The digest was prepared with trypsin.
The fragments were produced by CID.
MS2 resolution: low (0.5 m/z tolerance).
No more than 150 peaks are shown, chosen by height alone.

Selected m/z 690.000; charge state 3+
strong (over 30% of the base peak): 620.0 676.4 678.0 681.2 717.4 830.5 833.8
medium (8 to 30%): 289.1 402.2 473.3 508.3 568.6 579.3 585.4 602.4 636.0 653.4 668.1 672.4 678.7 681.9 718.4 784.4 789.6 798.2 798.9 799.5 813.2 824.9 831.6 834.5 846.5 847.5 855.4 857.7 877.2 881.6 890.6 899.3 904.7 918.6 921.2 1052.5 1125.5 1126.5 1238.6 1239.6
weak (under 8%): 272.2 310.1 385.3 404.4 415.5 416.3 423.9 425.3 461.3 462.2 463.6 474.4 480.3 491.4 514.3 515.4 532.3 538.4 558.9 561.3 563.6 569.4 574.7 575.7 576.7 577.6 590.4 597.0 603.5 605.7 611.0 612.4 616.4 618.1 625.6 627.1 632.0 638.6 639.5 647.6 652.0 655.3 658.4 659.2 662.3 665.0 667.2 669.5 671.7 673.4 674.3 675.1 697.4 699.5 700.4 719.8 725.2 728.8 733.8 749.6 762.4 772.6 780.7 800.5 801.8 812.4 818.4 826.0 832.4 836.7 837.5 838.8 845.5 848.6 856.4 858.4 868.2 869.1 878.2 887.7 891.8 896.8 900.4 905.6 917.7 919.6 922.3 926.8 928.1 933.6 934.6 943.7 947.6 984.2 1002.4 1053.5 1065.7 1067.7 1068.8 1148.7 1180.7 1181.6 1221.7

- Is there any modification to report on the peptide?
  Yes, as follows: oxidation on M5.

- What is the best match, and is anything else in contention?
  LYTSM[Oxidation]ADTPEIIDEALNR (prob. 99%)

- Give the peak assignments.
  y2 = 289.1; y3 = 402.2; y4 = 473.3; y5 = 602.4; y6 = 717.4; y7 = 830.5; y10++ = 585.4; y11++ = 636.0; b8 = 899.3; b10 = 1125.5; b11 = 1238.6; b11++ = 620.0; b12++ = 676.4; b14++ = 798.9; b15++ = 833.8; b16++ = 890.6; b14-H2O++ = 789.6; b15-H2O++ = 824.9; b16-H2O++ = 881.6; y4 13C = 474.4; y5 13C = 603.5; y6 13C = 718.4; y7 13C = 831.6; b8 13C = 900.4; b10 13C = 1126.5; b11 13C = 1239.6

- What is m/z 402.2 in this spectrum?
  The ion at m/z 402.2 is y3, corresponding to the last 3 residues (LNR), charge 1+.

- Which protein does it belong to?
  Glutamate-1-semialdehyde 2,1-aminomutase (SAMN02745229_03353, A0A1M6CLG4, Butyrivibrio fibrisolvens), residues 464 to 481.

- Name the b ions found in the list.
  b8, b10, b11, b12, b14, b15 and b16.

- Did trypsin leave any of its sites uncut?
  No site was missed.